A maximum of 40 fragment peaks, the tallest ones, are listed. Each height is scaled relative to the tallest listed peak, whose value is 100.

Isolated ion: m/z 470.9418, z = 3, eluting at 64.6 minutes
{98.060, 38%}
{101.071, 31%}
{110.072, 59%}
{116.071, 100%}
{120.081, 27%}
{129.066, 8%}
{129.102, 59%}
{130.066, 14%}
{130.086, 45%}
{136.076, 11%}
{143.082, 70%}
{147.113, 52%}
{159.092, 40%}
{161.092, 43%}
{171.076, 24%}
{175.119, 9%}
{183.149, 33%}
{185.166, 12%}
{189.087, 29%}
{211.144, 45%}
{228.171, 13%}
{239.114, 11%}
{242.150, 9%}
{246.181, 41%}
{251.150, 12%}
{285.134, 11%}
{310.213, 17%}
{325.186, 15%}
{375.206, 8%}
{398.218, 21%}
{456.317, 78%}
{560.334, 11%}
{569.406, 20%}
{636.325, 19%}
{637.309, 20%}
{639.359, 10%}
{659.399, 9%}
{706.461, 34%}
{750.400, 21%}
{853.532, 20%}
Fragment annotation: y1 +K 147.113 | y2 +V 246.181 | y4 +PI 456.317 | y5 +L 569.406 | y6 +H 706.461 | y7 +F 853.532 | b2 +ST 189.087 | y1-H2O 129.102 | y1-NH3 130.086 | y2-H2O 228.171 | b2-H2O 171.076 | a2 161.092 | internal GA 129.066 | internal LP-CO 183.149 | internal LP 211.144 | internal GAI 242.150 | internal HL 251.150 | internal FH 285.134 | internal PIV 310.213 | internal IFH 398.218 | immonium Q 101.071 | immonium H 110.072 | immonium F 120.081
Top hit: STQGAIFHLPIVK (0.99)
Modifications: none
Monoisotopic mass: 1409.8031 Da
Explained intensity: 64%
Backbone bonds with an ion: 7 of 12
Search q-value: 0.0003
Organism: Priestia megaterium
Neutral mass: 1409.804 Da
Order not fixed by the main ion series: S1-T2, Q3-I6, P10-I11

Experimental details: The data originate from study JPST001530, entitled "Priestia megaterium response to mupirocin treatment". Sample organism: Priestia megaterium NBRC 15308 = ATCC 14581. Experimental condition: strain: NBRC 15308 (ATCC 14581). The protein sample was treated with trypsin for digestion. The mass spectrometer was Q Exactive.